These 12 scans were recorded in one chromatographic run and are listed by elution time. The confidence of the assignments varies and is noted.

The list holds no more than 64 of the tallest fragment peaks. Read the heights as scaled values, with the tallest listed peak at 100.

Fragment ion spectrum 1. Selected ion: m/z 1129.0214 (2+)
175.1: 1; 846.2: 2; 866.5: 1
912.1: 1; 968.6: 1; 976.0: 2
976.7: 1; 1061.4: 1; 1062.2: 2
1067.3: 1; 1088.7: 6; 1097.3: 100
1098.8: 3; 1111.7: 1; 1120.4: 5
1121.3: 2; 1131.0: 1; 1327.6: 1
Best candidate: LEMEMEAARHEHQVMLM[Oxidation]R
Confidence in the match: low, 60%
Lower-ranked matches: LEMEMEAARHEHQVM[Oxidation]LMR (very low, 30%)
The fragments leave the site open.
Measured neutral mass: 2256.028 Da
Fragment ions, taking the likeliest candidate: 175.1 is y1, 1327.6 is b11, 846.2 is b14++

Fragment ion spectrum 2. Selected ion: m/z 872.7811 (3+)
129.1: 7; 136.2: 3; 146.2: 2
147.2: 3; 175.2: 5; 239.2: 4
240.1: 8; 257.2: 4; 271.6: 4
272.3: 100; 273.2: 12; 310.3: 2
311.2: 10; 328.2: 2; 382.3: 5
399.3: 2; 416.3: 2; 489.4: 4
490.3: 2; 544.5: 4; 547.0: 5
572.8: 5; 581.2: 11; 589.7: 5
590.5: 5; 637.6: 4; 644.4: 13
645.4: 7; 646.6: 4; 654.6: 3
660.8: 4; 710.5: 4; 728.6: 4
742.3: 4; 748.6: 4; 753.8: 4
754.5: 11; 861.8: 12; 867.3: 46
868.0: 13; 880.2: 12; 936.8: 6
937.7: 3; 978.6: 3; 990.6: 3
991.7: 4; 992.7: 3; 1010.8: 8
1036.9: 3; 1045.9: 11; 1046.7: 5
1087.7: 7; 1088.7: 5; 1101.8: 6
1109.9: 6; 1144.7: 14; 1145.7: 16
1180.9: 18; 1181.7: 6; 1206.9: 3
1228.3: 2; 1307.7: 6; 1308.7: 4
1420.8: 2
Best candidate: QQAAQAFIHNSLYGPGTNRTTVNK
Confidence in the match: high, 99%
Modifications: none; Calculated mass: 2615.3204 Da; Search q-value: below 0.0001; Measured neutral mass: 2615.321 Da
Fragment ions: 147.2 is y1, 990.6 is y9, 1087.7 is y10, 1144.7 is y11, 1307.7 is y12, 654.6 is y12++, 1420.8 is y13, 754.5 is y14++, 880.2 is y16++, 936.8 is y17++, 1045.9 is y19++, 1180.9 is y22++, 257.2 is b2, 328.2 is b3, 399.3 is b4, 239.2 is b2-H2O, 240.1 is b2-NH3, 310.3 is b3-H2O, 311.2 is b3-NH3, 382.3 is b4-NH3, 978.6 is b9-NH3, 581.2 is b6-NH3 or y16-H2O+++, 867.3 is parent-H2O+++, 136.2 is immonium Y, 1088.7 is y10 iso1, 1308.7 is y12 iso1

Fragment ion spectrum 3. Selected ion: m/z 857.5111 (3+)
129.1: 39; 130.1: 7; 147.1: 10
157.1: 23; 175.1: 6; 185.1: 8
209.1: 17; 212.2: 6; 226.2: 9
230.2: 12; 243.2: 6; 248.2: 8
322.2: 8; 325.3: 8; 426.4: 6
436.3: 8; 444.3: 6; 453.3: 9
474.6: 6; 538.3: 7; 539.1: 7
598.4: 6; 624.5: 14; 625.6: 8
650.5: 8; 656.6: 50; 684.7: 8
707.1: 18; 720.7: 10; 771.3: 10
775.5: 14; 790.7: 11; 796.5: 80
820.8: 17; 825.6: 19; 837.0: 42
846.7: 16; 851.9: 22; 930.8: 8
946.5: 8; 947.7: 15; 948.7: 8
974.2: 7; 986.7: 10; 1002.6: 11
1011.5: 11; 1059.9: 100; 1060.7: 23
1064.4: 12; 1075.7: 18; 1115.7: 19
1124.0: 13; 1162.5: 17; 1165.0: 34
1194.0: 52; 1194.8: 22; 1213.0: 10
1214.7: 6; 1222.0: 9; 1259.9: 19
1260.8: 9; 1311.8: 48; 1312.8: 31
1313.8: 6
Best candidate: AIPVTRPVPVTKPVTVSRPMPVTK
Confidence in the match: fairly high, 90%
Modifications: none; Calculated mass: 2569.5142 Da; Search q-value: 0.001; Measured neutral mass: 2569.511 Da
Fragment ions: 147.1 is y1, 248.2 is y2, 444.3 is y4, 1115.7 is y10, 1214.7 is y11, 1311.8 is y12, 656.6 is y12++, 720.7 is y13++, 771.3 is y14++, 820.8 is y15++, 1194.0 is y22++, 796.5 is y22+++, 185.1 is b2, 1259.9 is b12, 453.3 is b13+++, 1064.4 is b20++, 1162.5 is b22++, 775.5 is b22+++, 1213.0 is b23++, 129.1 is y1-H2O, 230.2 is y2-H2O, 426.4 is y4-H2O, 157.1 is a2, 851.9 is parent-H2O+++, 1260.8 is b12 iso1, 1312.8 is y12 iso1

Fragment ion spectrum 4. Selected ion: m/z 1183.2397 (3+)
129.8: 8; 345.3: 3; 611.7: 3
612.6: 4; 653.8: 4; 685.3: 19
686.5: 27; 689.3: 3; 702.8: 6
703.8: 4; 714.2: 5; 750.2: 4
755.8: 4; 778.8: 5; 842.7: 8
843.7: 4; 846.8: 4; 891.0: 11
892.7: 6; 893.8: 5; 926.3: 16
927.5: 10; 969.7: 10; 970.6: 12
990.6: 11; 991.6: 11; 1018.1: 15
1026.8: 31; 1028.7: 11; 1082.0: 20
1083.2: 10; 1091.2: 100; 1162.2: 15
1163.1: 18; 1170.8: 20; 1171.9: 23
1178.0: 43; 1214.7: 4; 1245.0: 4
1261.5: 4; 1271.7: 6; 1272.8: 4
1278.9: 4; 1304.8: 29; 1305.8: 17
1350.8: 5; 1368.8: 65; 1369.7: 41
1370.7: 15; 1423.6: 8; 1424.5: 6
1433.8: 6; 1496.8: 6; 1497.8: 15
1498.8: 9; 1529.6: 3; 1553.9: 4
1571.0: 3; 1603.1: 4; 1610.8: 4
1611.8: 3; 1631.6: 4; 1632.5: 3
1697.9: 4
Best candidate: GTKGPGITGTKGDPTGAGPEASLEPGADSVSM[Oxidation]QAFSR
Confidence in the match: fairly high, 90%
Modifications: oxidation on M32; Calculated mass: 3546.6897 Da; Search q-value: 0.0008; Measured neutral mass: 3546.697 Da
Fragment ions: 1028.7 is y9, 1214.7 is y11, 1271.7 is y12, 1368.8 is y13, 1497.8 is y14, 1610.8 is y15, 1697.9 is y16, 1026.8 is y20++, 1603.1 is y33++, 1631.6 is y34++, 1170.8 is b13, 1496.8 is b17, 1553.9 is b18, 926.3 is b21++, 969.7 is b22++, 970.6 is a11, 685.3 is b15++ or y13++, 1272.8 is y12 iso1, 1369.7 is y13 iso1, 1498.8 is y14 iso1, 1611.8 is y15 iso1

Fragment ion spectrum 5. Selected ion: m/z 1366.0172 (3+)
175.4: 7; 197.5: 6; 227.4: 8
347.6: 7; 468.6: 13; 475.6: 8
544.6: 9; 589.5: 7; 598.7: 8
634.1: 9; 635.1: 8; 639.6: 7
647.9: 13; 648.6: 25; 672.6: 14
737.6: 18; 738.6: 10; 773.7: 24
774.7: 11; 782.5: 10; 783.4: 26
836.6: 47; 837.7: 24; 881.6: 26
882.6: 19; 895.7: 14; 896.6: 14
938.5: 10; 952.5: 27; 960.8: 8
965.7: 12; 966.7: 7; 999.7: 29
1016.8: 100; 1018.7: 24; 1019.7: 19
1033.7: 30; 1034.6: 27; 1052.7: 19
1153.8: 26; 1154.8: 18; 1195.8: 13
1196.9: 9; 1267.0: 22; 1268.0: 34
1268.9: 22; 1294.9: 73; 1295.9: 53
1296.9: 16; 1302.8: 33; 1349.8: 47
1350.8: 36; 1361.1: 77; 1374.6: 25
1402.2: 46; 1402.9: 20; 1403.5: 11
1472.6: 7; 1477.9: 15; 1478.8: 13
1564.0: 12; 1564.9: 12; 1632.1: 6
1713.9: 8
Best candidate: NRSSVKTPEPVVPTAPELQPSTSTDQPVTSEPTYQATR
Confidence in the match: high, 99%
Modifications: none; Calculated mass: 4095.0396 Da; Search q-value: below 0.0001; Measured neutral mass: 4095.030 Da
Fragment ions: 175.4 is y1, 475.6 is y4, 836.6 is y7, 965.7 is y8, 1052.7 is y9, 1153.8 is y10, 1349.8 is y12, 1477.9 is y13, 1033.7 is y19++, 1302.8 is y24++, 1402.2 is y26++, 544.6 is b5, 672.6 is b6, 999.7 is b9, 1195.8 is b11, 598.7 is b11++, 1294.9 is b12, 647.9 is b12++, 1564.0 is b15, 782.5 is b15++, 895.7 is b17++, 952.5 is b18++, 1374.6 is b26++, 1472.6 is b28++, 589.5 is b11-H2O++, 773.7 is b7 or b15-H2O++, 837.7 is y7 iso1, 966.7 is y8 iso1, 1154.8 is y10 iso1, 1196.9 is b11 iso1, 1295.9 is b12 iso1, 1350.8 is y12 iso1, 1478.8 is y13 iso1, 1564.9 is b15 iso1

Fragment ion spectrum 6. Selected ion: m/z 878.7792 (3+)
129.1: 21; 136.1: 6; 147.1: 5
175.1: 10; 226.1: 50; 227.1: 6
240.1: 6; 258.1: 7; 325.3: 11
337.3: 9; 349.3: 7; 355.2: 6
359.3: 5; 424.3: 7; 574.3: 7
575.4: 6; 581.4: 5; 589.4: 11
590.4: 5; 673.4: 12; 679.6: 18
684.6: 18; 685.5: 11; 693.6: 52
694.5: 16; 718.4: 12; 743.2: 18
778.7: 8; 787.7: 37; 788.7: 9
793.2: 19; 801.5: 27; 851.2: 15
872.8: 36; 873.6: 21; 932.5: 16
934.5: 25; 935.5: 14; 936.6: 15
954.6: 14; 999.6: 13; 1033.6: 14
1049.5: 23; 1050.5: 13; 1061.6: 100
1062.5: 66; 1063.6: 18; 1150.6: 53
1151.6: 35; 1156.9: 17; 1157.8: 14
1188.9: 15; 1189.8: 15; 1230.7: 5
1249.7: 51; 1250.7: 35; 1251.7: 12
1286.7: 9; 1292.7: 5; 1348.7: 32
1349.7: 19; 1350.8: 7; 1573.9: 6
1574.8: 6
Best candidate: RGVFNVQMEPKVVTDTDETELAR
Confidence in the match: high, 99%
Modifications: none; Calculated mass: 2633.3119 Da; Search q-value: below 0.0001; Measured neutral mass: 2633.316 Da
Fragment ions: 175.1 is y1, 359.3 is y3, 589.4 is y5, 718.4 is y6, 934.5 is y8, 1049.5 is y9, 1150.6 is y10, 1249.7 is y11, 1348.7 is y12, 1573.9 is y14, 787.7 is y14++, 574.3 is b5, 673.4 is b6, 337.3 is b6++, 801.5 is b7, 932.5 is b8, 1061.6 is b9, 1286.7 is b11, 693.6 is b12++, 743.2 is b13++, 851.2 is b15++, 684.6 is b12-H2O++, 129.1 is a1, 1033.6 is a9, 872.8 is parent-H2O+++, 590.4 is y5 iso1, 935.5 is y8 iso1, 1050.5 is y9 iso1, 1062.5 is b9 iso1, 1151.6 is y10 iso1, 1250.7 is y11 iso1, 1349.7 is y12 iso1, 1574.8 is y14 iso1

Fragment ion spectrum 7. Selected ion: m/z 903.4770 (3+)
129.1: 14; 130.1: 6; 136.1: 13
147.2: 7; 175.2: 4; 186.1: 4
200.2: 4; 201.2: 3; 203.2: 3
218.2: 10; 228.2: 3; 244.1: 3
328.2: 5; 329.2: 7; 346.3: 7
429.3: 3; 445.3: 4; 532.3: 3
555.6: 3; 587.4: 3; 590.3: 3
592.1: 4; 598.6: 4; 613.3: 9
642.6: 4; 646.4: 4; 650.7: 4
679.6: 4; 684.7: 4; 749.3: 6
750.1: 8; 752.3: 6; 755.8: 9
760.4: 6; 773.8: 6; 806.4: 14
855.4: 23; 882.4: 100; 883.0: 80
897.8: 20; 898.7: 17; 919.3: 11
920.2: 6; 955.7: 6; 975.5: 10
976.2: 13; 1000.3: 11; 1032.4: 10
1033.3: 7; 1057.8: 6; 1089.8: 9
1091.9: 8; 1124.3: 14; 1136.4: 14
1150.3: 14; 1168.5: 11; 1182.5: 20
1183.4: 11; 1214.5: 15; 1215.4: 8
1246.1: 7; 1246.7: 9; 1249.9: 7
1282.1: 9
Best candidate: AVVHM[Oxidation]DERREEQIVQLLNSVQAK
Confidence in the match: high, 99%
Modifications: oxidation on M5; Calculated mass: 2707.4075 Da; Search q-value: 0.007; Measured neutral mass: 2707.409 Da
Fragment ions: 147.2 is y1, 218.2 is y2, 346.3 is y3, 445.3 is y4, 532.3 is y5, 646.4 is y6, 919.3 is b15++, 613.3 is b15+++, 975.5 is b16++, 1032.4 is b17++, 755.8 is b19+++, 1182.5 is b20++, 1246.1 is b21++, 1282.1 is b22++, 129.1 is y1-H2O, 200.2 is y2-H2O, 328.2 is y3-H2O, 329.2 is y3-NH3, 897.8 is parent-H2O+++

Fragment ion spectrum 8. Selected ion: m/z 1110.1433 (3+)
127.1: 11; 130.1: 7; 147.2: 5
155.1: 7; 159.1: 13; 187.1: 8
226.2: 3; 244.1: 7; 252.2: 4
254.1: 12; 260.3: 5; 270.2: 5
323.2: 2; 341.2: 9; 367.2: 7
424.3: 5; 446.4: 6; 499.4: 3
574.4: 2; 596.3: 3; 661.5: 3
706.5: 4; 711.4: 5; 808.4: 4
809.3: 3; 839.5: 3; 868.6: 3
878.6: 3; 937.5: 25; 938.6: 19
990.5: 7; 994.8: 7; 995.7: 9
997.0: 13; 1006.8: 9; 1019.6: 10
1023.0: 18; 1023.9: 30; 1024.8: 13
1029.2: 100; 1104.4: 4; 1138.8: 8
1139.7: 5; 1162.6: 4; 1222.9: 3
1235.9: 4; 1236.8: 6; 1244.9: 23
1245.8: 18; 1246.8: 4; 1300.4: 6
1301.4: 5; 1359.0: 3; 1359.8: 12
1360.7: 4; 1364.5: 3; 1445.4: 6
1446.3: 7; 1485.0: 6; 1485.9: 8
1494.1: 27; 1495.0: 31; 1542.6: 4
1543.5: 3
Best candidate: DAGPPGDTQPDCHAPTASWTSQDTAGCSQWLK
Confidence in the match: fairly high, 90%
Modifications: none; Calculated mass: 3327.4197 Da; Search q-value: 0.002; Measured neutral mass: 3327.408 Da
Fragment ions: 147.2 is y1, 260.3 is y2, 446.4 is y3, 574.4 is y4, 661.5 is y5, 1019.6 is y19++, 1359.8 is y25++, 1446.3 is y27++, 1495.0 is y28++, 997.0 is y28+++, 1029.2 is y29+++, 187.1 is b2, 244.1 is b3, 341.2 is b4, 711.4 is b8, 839.5 is b9, 130.1 is y1-NH3, 226.2 is b3-H2O, 323.2 is b4-H2O, 1542.6 is b16-H2O, 1104.4 is parent-H2O+++, 159.1 is immonium W

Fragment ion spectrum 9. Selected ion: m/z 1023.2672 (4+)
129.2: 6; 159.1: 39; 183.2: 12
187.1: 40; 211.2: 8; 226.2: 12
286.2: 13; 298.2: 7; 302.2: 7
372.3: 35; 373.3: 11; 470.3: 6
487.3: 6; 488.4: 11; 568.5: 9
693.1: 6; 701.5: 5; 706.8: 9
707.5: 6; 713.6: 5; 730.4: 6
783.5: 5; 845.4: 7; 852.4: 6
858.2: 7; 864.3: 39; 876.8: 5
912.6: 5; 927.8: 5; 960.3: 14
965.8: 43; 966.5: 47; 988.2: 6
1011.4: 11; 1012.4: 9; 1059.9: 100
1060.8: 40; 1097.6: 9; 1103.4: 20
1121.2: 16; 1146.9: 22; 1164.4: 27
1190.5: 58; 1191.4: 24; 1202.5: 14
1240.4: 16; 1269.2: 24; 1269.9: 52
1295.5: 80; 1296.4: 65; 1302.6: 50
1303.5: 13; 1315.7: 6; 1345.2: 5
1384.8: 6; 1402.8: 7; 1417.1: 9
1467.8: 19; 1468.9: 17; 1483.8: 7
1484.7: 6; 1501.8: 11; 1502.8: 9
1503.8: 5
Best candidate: SVVSDLEADDVKGSVPLSSSPPATHFPDETEITNPVPKK
Confidence in the match: high, 99%
Modifications: none; Calculated mass: 4089.0430 Da; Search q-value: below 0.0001; Measured neutral mass: 4089.040 Da
Fragment ions: 372.3 is y3, 568.5 is y5, 1467.8 is y13, 876.8 is y15++, 1011.4 is y18++, 1059.9 is y19++, 706.8 is y19+++, 1146.9 is y21++, 1190.5 is y22++, 1295.5 is y24++, 1345.2 is y25++, 1417.1 is y27++, 1121.2 is y32+++, 1164.4 is y33+++, 1269.2 is y36+++, 187.1 is b2, 286.2 is b3, 488.4 is b5, 730.4 is b7, 1315.7 is b13, 1402.8 is b14, 1501.8 is b15, 129.2 is y1-H2O, 470.3 is b5-H2O, 1384.8 is b14-H2O, 1483.8 is b15-H2O, 159.1 is a2, 1097.6 is y31+++ or b32-H2O+++, 1103.4 is y20++ or b32+++, 1240.4 is y35+++ or b36+++, 1468.9 is y13 iso1, 1502.8 is b15 iso1

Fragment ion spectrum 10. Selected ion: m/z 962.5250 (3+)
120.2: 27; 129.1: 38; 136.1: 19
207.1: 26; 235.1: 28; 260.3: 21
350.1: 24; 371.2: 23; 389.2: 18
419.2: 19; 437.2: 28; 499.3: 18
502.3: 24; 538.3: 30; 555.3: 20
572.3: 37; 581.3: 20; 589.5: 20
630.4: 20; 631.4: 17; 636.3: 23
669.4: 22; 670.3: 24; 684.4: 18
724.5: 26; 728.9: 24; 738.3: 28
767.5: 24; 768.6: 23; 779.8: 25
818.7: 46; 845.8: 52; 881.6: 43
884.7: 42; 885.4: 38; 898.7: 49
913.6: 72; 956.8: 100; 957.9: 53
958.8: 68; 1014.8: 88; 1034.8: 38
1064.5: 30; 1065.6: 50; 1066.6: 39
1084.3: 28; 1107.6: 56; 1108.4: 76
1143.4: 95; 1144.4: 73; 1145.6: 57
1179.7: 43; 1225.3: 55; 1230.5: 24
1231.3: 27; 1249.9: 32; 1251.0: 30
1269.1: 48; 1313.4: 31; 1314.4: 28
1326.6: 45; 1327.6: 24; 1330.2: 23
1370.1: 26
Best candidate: FSDSYASVIKALEHSALAINHKLEIK at M+1
Confidence in the match: fairly high, 90%
Modifications: none; Calculated mass: 2883.5494 Da; Measured neutral mass: 2884.553 Da (M+1 peak)
Fragment ions: 260.3 is y2, 389.2 is y3, 502.3 is y4, 630.4 is y5, 767.5 is y6, 881.6 is y7, 1065.6 is y9, 1249.9 is y11, 1014.8 is y18++, 1064.5 is y19++, 1107.6 is y20++, 1143.4 is y21++, 845.8 is y23+++, 235.1 is b2, 350.1 is b3, 437.2 is b4, 818.7 is b15++, 1313.4 is b24++, 1370.1 is b25++, 129.1 is y1-H2O, 371.2 is y3-H2O, 419.2 is b4-H2O, 207.1 is a2, 913.6 is y25+++ or b25+++, 136.1 is immonium Y, 1066.6 is y9 iso1, 1251.0 is y11 iso1

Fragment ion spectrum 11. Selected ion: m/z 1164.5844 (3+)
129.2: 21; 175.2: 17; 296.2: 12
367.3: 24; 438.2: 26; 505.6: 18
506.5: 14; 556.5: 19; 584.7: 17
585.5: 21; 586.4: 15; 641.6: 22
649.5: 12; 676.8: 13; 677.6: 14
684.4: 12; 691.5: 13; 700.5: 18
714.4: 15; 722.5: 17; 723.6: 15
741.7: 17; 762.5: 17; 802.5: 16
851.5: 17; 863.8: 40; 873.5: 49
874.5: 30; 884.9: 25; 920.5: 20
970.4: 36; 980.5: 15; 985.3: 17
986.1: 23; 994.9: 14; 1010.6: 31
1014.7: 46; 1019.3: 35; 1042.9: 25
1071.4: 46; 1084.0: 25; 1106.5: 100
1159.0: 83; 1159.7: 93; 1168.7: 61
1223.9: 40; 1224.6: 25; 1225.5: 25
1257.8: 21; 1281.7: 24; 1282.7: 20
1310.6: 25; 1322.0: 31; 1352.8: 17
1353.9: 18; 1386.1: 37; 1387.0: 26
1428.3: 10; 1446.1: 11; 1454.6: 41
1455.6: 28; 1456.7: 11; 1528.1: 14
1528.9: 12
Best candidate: [Gln->pyro-Glu]-QLAAAFHEEFVVREDLMGLAIGTHGSNIQQAR
Confidence in the match: high, 99%
Modifications: cyclisation to pyroglutamate on the N-terminus; Calculated mass: 3490.7416 Da; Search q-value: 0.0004; Measured neutral mass: 3490.731 Da
Fragment ions: 175.2 is y1, 873.5 is y8, 1010.6 is y9, 556.5 is y10++, 1168.7 is y11, 1281.7 is y12, 641.6 is y12++, 1352.8 is y13, 1386.1 is y25++, 1454.6 is y26++, 1528.1 is y27++, 1019.3 is y27+++, 1042.9 is y28+++, 296.2 is b3, 367.3 is b4, 438.2 is b5, 585.5 is b6, 722.5 is b7, 851.5 is b8, 980.5 is b9, 741.7 is b13++, 863.8 is b15++, 714.4 is b19+++, 1106.5 is b20++, 1310.6 is b24++, 676.8 is b18+++ or y13++, 1084.0 is y20++ or y30-H2O+++, 1159.0 is parent-H2O+++, 874.5 is y8 iso1, 1282.7 is y12 iso1, 1353.9 is y13 iso1

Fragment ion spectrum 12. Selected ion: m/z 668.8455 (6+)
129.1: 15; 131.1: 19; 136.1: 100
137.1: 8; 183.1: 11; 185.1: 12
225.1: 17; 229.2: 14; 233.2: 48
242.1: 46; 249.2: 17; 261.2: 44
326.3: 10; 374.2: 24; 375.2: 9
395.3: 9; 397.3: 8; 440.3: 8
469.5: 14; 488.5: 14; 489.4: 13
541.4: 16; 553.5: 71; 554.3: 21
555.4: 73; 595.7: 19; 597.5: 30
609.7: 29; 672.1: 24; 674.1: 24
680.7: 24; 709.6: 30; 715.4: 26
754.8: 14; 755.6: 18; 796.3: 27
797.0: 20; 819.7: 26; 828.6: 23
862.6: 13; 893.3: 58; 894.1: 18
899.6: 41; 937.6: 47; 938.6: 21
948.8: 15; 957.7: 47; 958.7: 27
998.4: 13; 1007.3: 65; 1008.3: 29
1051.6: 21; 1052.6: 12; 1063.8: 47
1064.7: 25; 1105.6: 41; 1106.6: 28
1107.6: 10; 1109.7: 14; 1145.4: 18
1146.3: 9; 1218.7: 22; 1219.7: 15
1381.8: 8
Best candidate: LQPGQVLHMVNELYPYIVEFEEEAKNPGLETHRK
Confidence in the match: fairly high, 90%
Modifications: none; Calculated mass: 4007.0251 Da; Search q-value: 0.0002; Measured neutral mass: 4007.029 Da
Fragment ions: 440.3 is y3, 541.4 is y4, 937.6 is y8, 469.5 is y8++, 1051.6 is y9, 754.8 is y13++, 819.7 is y14++, 893.3 is y15++, 957.7 is y16++, 1007.3 is y17++, 1063.8 is y18++, 709.6 is y18+++, 1145.4 is y19++, 796.3 is y20+++, 242.1 is b2, 609.7 is b11++, 674.1 is b12++, 129.1 is y1-H2O, 225.1 is b2-NH3, 136.1 is immonium Y, 938.6 is y8 iso1, 1052.6 is y9 iso1

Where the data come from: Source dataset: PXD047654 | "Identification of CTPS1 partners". Organism of origin: Homo sapiens. Conditions of this sample: strain: HEK293T; material: cells; extract: GFP-Trap immunoprecipitate, on-bead tryptic digest. Proteolysis was carried out with trypsin. The fragmentation method was HCD, and the measurements were made on Orbitrap Fusion. Fragment tolerance: 0.5 m/z.